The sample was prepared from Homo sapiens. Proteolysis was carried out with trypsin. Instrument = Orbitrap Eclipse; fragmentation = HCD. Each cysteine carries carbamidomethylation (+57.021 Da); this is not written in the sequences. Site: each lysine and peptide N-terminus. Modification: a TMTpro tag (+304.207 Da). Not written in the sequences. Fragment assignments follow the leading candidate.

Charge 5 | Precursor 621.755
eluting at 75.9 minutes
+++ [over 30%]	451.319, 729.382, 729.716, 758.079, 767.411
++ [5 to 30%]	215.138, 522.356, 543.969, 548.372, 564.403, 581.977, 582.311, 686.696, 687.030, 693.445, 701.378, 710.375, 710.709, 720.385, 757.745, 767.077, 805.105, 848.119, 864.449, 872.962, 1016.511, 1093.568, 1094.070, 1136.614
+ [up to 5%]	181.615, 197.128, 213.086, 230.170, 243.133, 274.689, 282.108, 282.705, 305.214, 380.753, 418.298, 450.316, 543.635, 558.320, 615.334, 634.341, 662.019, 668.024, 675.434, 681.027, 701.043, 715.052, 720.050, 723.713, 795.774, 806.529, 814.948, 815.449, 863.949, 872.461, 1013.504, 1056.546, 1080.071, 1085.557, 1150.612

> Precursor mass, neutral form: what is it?
3103.739 Da, found by subtracting 1.00728 from the m/z and multiplying the difference by 5.

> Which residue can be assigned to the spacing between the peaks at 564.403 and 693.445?
The residue matching the gap of 129.042 is glutamate (E), residue mass 129.043.

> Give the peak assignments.
282.705 (y2++), 305.214 (whole tag), 380.753 (b4++), 418.298 (b1), 451.319 (y1), 543.635 (b11+++), 543.969 (b11+++ M+1), 558.320 (b7++), 564.403 (y2), 581.977 (b12+++), 582.311 (b12+++ M+1), 675.434 (y3-H2O), 686.696 (b16+++), 693.445 (y3), 710.375 (b17+++), 729.382 (b18+++), 767.077 (b19+++), 806.529 (y4), 814.948 (b11++), 815.449 (b11++ M+1), 863.949 (b12-NH3++), 864.449 (b12-NH3++ M+1), 872.461 (b12++), 872.962 (b12++ M+1), 1056.546 (b17-NH3++), 1093.568 (b18++)

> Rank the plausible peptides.
IVSRPEELREDDVGTGAGLLEIK (prob. 0.99)